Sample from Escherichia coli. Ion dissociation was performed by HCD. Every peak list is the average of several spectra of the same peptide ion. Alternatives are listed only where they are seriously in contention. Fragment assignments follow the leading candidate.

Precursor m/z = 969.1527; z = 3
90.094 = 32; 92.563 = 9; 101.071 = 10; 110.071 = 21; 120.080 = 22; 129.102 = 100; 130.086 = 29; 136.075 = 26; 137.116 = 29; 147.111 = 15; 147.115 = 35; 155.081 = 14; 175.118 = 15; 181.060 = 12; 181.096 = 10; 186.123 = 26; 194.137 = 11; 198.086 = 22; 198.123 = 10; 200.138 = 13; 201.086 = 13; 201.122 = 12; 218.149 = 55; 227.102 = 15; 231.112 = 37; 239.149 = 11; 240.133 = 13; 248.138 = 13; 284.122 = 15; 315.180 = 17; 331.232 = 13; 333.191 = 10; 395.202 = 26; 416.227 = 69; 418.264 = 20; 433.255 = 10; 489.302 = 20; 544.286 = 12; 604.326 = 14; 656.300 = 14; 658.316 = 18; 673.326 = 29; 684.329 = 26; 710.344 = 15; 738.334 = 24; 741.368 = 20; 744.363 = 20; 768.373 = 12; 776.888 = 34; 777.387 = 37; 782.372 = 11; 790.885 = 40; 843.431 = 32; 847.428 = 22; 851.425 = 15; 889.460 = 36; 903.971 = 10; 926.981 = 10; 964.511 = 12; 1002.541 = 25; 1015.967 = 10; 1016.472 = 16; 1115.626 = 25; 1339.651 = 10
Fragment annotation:
  147.111 y1
  218.149 y2
  331.232 y3
  418.264 y4
  489.302 y5
  604.326 y6
  889.460 y9
  1002.541 y10
  1115.626 y11
  186.123 b2
  333.191 b3
  129.102 y1-H2O
  130.086 y1-NH3
  200.138 y2-H2O
  201.122 y2-NH3
  315.180 b3-H2O
  284.122 int(PEG)
  101.071 imm Q
  120.080 imm F
Candidate: GKFMQEAVPEGT[+114.0429]GAMAAIIGLDDASIAK (prob. 90%)
Elemental formula: C125H205N33O42S2
Monoisotopic mass: 2904.4361 Da
Intensity explained: 35%
Bonds covered: 11 of 27
From protein: Malonyl CoA-acyl carrier protein transacylase (fabD, P0AAI9)
Order not shown by the fragments: G1-K2, M4-A17, G20-D22